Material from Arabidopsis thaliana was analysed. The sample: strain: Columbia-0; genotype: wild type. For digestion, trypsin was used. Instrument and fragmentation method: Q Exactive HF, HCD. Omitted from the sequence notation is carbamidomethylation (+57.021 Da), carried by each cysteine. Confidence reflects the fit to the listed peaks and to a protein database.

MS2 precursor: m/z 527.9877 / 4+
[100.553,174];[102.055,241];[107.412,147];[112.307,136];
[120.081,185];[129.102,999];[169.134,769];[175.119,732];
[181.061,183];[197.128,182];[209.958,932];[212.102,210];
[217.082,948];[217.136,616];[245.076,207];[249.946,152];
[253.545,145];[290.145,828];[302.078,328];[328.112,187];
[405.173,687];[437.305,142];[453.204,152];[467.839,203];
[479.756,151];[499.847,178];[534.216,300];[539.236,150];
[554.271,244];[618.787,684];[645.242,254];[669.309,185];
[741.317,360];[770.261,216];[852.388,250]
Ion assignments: 102.06: immonium E; 120.08: immonium F; 175.12: y(1); 290.15: y(2); 405.17: y(3); 534.22: y(4); 554.27: b(9)(2+); 618.79: b(10)(2+); 645.24: y(5)-NH3
Top hit: KLASCFRDEEPNQEDDR
Match probability: 90%
Other contenders: none close
Modifications: only the fixed ones
Formula: C85H133N27O34S
Calculated mass: 2107.9229 Da
Mass error: -0.6 ppm
Matched intensity: 33%
Backbone bonds with an ion: 6 of 16
Neutral mass: 2107.922 Da
Order not fixed by the main ion series: K1-E9, P11-Q13